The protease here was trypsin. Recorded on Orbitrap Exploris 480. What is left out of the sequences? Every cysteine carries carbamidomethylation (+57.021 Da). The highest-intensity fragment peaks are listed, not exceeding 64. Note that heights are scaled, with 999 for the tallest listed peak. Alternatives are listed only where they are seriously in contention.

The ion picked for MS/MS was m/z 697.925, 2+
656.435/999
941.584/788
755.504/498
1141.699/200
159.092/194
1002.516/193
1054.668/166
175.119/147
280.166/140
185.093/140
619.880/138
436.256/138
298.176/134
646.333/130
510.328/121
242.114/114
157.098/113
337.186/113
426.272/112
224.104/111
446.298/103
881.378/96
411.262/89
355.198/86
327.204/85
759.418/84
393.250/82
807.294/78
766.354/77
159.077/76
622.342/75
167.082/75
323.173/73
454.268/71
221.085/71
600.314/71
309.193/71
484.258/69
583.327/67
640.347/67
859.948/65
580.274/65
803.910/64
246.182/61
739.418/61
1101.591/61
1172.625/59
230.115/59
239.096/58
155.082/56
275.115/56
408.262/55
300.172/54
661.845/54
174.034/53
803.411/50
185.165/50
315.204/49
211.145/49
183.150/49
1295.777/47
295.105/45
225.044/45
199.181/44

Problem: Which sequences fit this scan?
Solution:
1) VGPSLWVPLSIVK	0.99

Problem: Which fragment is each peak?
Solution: 155.082 internal GP; 157.098 b2; 159.092 immonium W; 167.082 internal PS-H2O; 183.150 internal PL-CO; 185.093 internal PS; 211.145 internal PL; 224.104 internal GPS-H2O; 242.114 internal GPS; 246.182 y2; 280.166 internal PSL-H2O; 298.176 internal PSL; 300.172 internal LW; 323.173 b4-H2O; 355.198 internal GPSL; 411.262 internal PLSI; 426.272 a5; 436.256 b5-H2O; 446.298 y4; 454.268 b5; 484.258 internal PSLW; 510.328 internal PLSIV; 583.327 internal PSLWV; 619.880 y11++; 622.342 b6-H2O; 640.347 b6; 656.435 y6; 739.418 b7; 755.504 y7; 941.584 y8; 1054.668 y9; 1141.699 y10; 1295.777 y12